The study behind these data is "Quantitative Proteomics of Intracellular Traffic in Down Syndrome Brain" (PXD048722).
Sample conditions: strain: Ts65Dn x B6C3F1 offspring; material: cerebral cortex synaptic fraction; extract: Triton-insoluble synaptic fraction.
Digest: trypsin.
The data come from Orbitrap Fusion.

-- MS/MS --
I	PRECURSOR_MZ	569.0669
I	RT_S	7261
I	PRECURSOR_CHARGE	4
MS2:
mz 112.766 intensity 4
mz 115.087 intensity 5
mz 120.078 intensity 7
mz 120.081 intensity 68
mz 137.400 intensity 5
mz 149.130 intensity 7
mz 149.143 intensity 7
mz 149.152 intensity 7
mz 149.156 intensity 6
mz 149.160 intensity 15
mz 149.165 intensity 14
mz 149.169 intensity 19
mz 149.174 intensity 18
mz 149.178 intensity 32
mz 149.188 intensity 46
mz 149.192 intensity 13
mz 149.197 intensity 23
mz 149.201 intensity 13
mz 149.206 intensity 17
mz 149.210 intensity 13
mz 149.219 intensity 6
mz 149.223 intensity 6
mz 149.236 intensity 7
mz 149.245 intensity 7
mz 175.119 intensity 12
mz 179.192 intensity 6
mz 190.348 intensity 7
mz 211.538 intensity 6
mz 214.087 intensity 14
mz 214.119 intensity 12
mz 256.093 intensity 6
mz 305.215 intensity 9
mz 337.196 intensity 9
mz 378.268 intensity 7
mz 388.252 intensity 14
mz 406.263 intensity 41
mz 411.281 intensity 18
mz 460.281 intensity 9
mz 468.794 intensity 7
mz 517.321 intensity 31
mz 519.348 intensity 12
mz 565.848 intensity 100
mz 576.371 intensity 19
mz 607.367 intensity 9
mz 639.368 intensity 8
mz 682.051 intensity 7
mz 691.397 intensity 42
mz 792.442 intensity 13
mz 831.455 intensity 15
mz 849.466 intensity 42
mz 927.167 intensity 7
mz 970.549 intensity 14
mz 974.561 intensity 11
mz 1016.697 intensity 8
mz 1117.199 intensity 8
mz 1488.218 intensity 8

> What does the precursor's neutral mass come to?
Take the m/z, subtract 1.00728, multiply what remains by 4, and you get 2272.238 Da.

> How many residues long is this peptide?
Residue count: 15.

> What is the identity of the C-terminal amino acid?
Arginine, written R.

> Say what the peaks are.
565.848 [y7^2+]; 120.081 [immonium F]; 691.397 [b4]; 849.466 [b6]; 406.263 [b1]; 517.321 [y6^2+]; 576.371 [b3]; 411.281 [y4^2+]; 831.455 [b6-H2O]; 792.442 [b5]; 519.348 [b2]; 175.119 [y1]; 305.215 [whole tag]; 460.281 [y5-NH3^2+]; 607.367 [y8-CH4SO^2+]; 639.368 [y8^2+]; 468.794 [y5^2+]; 378.268 [a1]

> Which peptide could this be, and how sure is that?
[+304.2071]-TLGDTGFM[+15.9949]PPDK[+304.2071]ITR (confidence 99%)

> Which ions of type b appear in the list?
b1, b2, b3, b4, b5 and b6.

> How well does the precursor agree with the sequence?
m/z (calc) = 569.0668; error = +0.1 ppm.

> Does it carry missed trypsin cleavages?
1 skipped, after K12.

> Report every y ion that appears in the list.
y1, y4, y5, y6, y7 and y8.